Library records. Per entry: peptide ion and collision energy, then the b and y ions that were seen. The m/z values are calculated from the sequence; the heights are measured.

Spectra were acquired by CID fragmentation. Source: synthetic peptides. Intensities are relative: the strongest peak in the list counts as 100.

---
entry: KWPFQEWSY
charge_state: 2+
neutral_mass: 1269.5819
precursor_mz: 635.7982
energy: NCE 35
msms:
  182.081: 6  # y1
  269.113: 37  # y2
  280.155: 1  # b4²⁺
  315.182: 36  # b2
  344.184: 1  # b5²⁺
  408.706: 1  # b6²⁺
  412.234: 3  # b3
  455.193: 15  # y3
  501.745: 9  # b7²⁺
  545.261: 46  # b8²⁺
  559.303: 16  # b4
  584.235: 20  # y4
  687.361: 30  # b5
  712.294: 12  # y5
  816.404: 27  # b6
  859.362: 6  # y6
  956.415: 100  # y7
  1002.483: 74  # b7
  1089.515: 52  # b8
  1142.494: 2  # y8

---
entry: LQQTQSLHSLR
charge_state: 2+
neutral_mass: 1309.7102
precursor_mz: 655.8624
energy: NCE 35
msms:
  242.150: 27  # b2
  288.203: 14  # y2
  313.193: 6  # y5²⁺
  370.208: 17  # b3
  375.235: 46  # y3
  471.256: 43  # b4
  471.262: 43  # y8²⁺
  512.265: 59  # b9²⁺
  512.294: 59  # y4
  535.291: 45  # y9²⁺
  599.315: 60  # b5
  599.320: 60  # y10²⁺
  625.378: 100  # y5
  686.347: 7  # b6
  712.410: 62  # y6
  799.431: 15  # b7
  840.469: 39  # y7
  936.490: 36  # b8
  941.516: 54  # y8
  1023.522: 12  # b9
  1069.575: 65  # y9
  1136.606: 22  # b10
  1197.633: 2  # y10

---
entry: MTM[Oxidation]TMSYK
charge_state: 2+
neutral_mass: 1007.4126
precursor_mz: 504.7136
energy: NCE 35
msms:
  147.113: 1  # y1
  233.095: 22  # b2
  310.176: 6  # y2
  315.152: 1  # y5²⁺
  380.131: 7  # b3
  388.669: 9  # y6²⁺
  397.208: 17  # y3
  439.193: 32  # y7²⁺
  481.179: 21  # b4
  528.249: 11  # y4
  612.219: 4  # b5
  629.296: 42  # y5
  699.251: 2  # b6
  776.332: 100  # y6
  862.314: 2  # b7
  877.379: 63  # y7

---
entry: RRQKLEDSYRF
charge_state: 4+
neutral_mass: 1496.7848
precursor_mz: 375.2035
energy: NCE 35
msms:
  147.761: 1  # b3³⁺
  157.108: 2  # b2²⁺
  166.086: 7  # y1
  221.138: 6  # b3²⁺
  228.154: 2  # b5³⁺
  243.129: 4  # y3²⁺
  271.168: 5  # b6³⁺
  285.185: 19  # b4²⁺
  286.645: 9  # y4²⁺
  309.510: 61  # b7³⁺
  313.210: 2  # b2
  322.187: 30  # y2
  338.521: 100  # b8³⁺
  341.727: 6  # b5²⁺
  344.158: 1  # y5²⁺
  392.876: 5  # b9³⁺
  395.868: 1  # y9³⁺
  406.248: 30  # b6²⁺
  441.268: 9  # b3
  444.909: 44  # b10³⁺
  463.762: 16  # b7²⁺
  465.222: 1  # y7²⁺
  485.251: 50  # y3
  507.278: 10  # b8²⁺
  529.269: 1  # y8²⁺
  569.363: 1  # b4
  572.283: 43  # y4
  588.810: 2  # b9²⁺
  593.299: 1  # y9²⁺
  666.860: 1  # b10²⁺
  671.349: 1  # y10²⁺
  682.447: 1  # b5
  687.310: 9  # y5
  816.352: 1  # y6
  929.436: 1  # y7